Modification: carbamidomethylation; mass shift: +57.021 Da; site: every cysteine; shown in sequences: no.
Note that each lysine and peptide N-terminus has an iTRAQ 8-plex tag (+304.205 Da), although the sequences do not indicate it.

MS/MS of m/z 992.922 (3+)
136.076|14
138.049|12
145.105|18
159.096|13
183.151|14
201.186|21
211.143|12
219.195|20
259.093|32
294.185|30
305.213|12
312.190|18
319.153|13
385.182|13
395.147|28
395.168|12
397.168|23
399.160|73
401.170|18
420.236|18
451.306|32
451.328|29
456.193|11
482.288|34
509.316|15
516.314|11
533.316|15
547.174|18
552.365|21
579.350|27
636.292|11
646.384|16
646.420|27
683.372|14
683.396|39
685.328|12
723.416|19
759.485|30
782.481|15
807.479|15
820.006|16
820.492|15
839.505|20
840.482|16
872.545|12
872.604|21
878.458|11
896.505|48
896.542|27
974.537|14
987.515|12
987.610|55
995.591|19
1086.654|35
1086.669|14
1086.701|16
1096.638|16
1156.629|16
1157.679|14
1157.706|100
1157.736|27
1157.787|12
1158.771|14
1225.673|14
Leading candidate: DILLLDVAPLTLGIETVGGVMTK (0.99)
PTMs: only the fixed ones
Elemental formula: C121[13C]14H234N30[15N]2O39S
Monoisotopic mass: 2975.7442 Da
Intensity explained: 36%
Bond coverage: 15 of 22
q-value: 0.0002
Assignments:
- b8+, 1157.706
- b6+, 987.610
- y6+, 896.505
- y3+, 683.396
- b4+, 759.485
- b3+, 646.420
- y2+, 552.365
- y5+, 839.505
- y7+, 995.591
- internal PLT, 312.190
- b1+, 420.236
- y8+, 1096.638
- y4+, 782.481
- b2+, 533.316
- y9+, 1225.673
- y20-NH3++, 1157.679
- b7+, 1086.669
- cleaved tag, 305.213

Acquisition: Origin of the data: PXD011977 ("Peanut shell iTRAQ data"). Sampled organism(s): Arachis hypogaea. The digest was prepared with trypsin. Data acquired on TripleTOF 5600.